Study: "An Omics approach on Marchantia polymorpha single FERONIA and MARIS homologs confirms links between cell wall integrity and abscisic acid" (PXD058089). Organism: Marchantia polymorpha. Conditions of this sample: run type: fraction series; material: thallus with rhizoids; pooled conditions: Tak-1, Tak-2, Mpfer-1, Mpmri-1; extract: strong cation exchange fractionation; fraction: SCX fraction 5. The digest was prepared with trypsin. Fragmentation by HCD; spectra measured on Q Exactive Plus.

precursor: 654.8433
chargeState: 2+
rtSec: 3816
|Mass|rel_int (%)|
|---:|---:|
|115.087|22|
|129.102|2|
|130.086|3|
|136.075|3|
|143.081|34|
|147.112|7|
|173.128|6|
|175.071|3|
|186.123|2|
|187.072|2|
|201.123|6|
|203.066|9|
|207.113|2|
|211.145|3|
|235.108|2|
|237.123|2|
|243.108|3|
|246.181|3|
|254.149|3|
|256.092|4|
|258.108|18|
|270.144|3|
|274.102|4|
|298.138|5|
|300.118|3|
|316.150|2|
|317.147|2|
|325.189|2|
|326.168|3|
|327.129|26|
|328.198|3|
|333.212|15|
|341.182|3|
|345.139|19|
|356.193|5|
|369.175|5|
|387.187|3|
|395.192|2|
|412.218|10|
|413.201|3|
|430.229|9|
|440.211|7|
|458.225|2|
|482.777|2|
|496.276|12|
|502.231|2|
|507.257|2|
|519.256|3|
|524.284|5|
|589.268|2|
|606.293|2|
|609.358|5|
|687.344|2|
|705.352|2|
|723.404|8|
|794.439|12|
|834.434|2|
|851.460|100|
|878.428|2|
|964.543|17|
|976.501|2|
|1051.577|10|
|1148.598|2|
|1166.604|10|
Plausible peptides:
1) AADSIGANLYSVK	almost certain
Error: -0.1 ppm | Share of listed intensity explained: 85% | Backbone bonds with an ion: 11 of 12 | Protein: Photosynthesis system II assembly factor Ycf48/Hcf136-like domain-containing protein (AXG93_2278s1110, A0A176WI58) | Location: 403-415 | Organism: Marchantia polymorpha
Fragment assignments:
| m/z | ion |
|---|---|
| 115.087 | a_2 |
| 129.102 | y_1-18 |
| 130.086 | y_1-17 |
| 136.075 | Imm-Y |
| 143.081 | b_2 |
| 147.112 | y_1 |
| 173.128 | int(SI-28) |
| 175.071 | int(DS-28) |
| 187.072 | int(AD) |
| 201.123 | int(SI) |
| 203.066 | int(DS) |
| 243.108 | int(GAN) |
| 246.181 | y_2 |
| 256.092 | int(ADS-18) |
| 258.108 | b_3 |
| 274.102 | int(ADS) |
| 298.138 | int(DSI-18) |
| 316.150 | int(DSI) |
| 317.147 | a_4 |
| 327.129 | b_4-18 |
| 333.212 | y_3 |
| 345.139 | b_4 |
| 356.193 | int(IGAN) |
| 387.187 | int(ADSI) |
| 430.229 | a_5 |
| 440.211 | b_5-18 |
| 458.225 | b_5 |
| 482.777 | y_9^2 |
| 496.276 | y_4 |
| 609.358 | y_5 |
| 723.404 | y_6 |
| 794.439 | y_7 |
| 834.434 | y_8-17 |
| 851.460 | y_8 |
| 964.543 | y_9 |
| 1051.577 | y_10 |
| 1148.598 | y_11-18 |
| 1166.604 | y_11 |